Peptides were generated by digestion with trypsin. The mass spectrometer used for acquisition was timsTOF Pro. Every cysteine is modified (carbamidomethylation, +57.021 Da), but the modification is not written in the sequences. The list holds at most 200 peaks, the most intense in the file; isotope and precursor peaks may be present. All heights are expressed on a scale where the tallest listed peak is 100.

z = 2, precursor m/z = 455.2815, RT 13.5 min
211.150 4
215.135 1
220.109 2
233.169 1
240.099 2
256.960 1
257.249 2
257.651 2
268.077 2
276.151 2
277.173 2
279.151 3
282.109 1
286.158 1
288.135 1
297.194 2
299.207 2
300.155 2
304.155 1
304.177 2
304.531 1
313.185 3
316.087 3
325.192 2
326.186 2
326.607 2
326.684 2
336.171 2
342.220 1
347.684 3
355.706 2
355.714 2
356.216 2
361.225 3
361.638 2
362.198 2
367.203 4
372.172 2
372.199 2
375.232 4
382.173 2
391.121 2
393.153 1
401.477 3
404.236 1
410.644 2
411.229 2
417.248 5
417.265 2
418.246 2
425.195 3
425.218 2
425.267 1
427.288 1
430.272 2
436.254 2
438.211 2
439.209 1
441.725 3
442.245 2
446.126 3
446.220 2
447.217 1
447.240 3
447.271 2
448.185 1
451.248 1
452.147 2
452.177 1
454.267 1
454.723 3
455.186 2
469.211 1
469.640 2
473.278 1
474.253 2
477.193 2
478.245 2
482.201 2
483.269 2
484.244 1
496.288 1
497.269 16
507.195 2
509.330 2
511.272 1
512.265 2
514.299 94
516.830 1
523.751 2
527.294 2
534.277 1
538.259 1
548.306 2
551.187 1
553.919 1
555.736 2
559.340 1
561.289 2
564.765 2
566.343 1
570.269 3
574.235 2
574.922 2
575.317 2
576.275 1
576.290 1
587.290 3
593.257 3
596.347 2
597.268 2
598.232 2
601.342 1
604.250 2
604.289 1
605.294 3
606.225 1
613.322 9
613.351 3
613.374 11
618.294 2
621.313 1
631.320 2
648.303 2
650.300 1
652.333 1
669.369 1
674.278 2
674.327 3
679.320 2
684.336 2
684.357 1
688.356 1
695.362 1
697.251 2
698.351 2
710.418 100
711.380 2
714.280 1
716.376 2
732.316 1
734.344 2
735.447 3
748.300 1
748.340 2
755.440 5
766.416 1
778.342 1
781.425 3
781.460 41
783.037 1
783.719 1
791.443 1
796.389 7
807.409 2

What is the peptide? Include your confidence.
* KAPVPIER (near certain)

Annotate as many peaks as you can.
m/z 417.248: y3
m/z 514.299: y4
m/z 257.651: y4++
m/z 613.374: y5
m/z 710.418: y6
m/z 355.714: y6++
m/z 781.460: y7
m/z 297.194: b3
m/z 735.447: b7
m/z 286.158: y2-H2O
m/z 496.288: y4-H2O
m/z 497.269: y4-NH3
m/z 596.347: y5-NH3
m/z 356.216: y6++ isotope

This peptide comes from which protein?
ParB, chromosome partitioning protein ParB (parB, Q57AK0), residues 29 to 36.

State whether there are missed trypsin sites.
1, namely after K1.